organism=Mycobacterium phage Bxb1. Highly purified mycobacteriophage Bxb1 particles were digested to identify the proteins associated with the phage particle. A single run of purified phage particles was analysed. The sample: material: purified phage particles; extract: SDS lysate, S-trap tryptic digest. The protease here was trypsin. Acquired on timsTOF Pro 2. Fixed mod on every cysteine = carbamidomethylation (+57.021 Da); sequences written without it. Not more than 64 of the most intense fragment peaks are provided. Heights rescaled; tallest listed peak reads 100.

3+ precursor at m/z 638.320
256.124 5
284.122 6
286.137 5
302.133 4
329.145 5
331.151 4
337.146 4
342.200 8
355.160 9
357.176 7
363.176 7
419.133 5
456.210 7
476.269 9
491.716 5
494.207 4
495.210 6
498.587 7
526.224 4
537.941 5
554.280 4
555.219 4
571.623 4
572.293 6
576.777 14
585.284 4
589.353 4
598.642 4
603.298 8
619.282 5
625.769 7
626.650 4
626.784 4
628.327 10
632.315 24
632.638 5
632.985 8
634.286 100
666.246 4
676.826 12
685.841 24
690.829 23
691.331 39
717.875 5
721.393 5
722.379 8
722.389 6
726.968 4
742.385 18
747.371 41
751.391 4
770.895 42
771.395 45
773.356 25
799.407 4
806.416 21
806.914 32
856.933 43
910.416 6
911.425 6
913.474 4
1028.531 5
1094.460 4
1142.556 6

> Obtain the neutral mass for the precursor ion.
It is 1911.938 Da, since (m/z − 1.00728) × 3 gives that value.

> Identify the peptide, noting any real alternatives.
AETAGIDLDTEHALELSK 99%

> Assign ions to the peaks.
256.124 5 unassigned
284.122 6 b3-H2O
286.137 5 int. GID
302.133 4 b3
329.145 5 unassigned
331.151 4 unassigned
337.146 4 unassigned
342.200 8 int. IDL
355.160 9 b4-H2O
357.176 7 int. AGID
363.176 7 unassigned
419.133 5 unassigned
456.210 7 unassigned
476.269 9 y4
491.716 5 unassigned
494.207 4 unassigned
495.210 6 unassigned
498.587 7 unassigned
526.224 4 unassigned
537.941 5 y15+++
554.280 4 unassigned
555.219 4 unassigned
571.623 4 y16+++
572.293 6 unassigned
576.777 14 unassigned
585.284 4 unassigned
589.353 4 y5
598.642 4 unassigned
603.298 8 unassigned
619.282 5 unassigned
625.769 7 unassigned
626.650 4 unassigned
626.784 4 unassigned
628.327 10 y11++
632.315 24 prec-H2O+++
632.638 5 prec-NH3+++
632.985 8 unassigned
634.286 100 unassigned
666.246 4 unassigned
676.826 12 y12-H2O++
685.841 24 y12++
690.829 23 unassigned
691.331 39 unassigned
717.875 5 unassigned
721.393 5 unassigned
722.379 8 unassigned
722.389 6 unassigned
726.968 4 unassigned
742.385 18 y13++
747.371 41 unassigned
751.391 4 unassigned
770.895 42 y14++
771.395 45 b8
773.356 25 unassigned
799.407 4 unassigned
806.416 21 y15++
806.914 32 y15++ iso1
856.933 43 y16++
910.416 6 unassigned
911.425 6 unassigned
913.474 4 unassigned
1028.531 5 unassigned
1094.460 4 unassigned
1142.556 6 y10